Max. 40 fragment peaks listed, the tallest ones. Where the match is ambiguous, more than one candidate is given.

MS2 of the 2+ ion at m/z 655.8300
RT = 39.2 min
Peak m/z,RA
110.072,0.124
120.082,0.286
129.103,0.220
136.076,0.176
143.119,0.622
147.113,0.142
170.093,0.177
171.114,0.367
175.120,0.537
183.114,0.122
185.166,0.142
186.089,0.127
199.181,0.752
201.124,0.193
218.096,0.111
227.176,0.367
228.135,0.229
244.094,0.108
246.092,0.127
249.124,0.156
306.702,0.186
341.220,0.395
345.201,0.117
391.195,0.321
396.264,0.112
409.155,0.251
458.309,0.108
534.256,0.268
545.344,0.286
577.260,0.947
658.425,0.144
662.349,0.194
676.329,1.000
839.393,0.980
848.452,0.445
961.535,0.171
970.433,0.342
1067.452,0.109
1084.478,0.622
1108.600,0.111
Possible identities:
* LLNMYVGESER, 0.90
Modified residues: none
Molecular formula: C56H91N15O19S
Intensity explained: 60%
Bond coverage: 7 of 10
Source protein: Nuclear valosin-containing protein-like (NVL, O15381)
Position in protein: 651-661
Species: Homo sapiens
Measured neutral mass: 1309.645 Da
Order not shown by the fragments: G7-E8, S9-E10
Interpreted peaks: 175.120 (y_1), 391.195 (y_3), 577.260 (y_5), 676.329 (y_6), 839.393 (y_7), 970.433 (y_8), 1084.478 (y_9), 227.176 (b_2), 341.220 (b_3), 1067.452 (y_9-NH3), 199.181 (a_2), 218.096 (int. NM-CO), 228.135 (int. LN), 246.092 (int. NM), 409.155 (int. NMY), 136.076 (immonium Y)

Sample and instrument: Biological source: Homo sapiens. The technique used to fragment the peptides was HCD.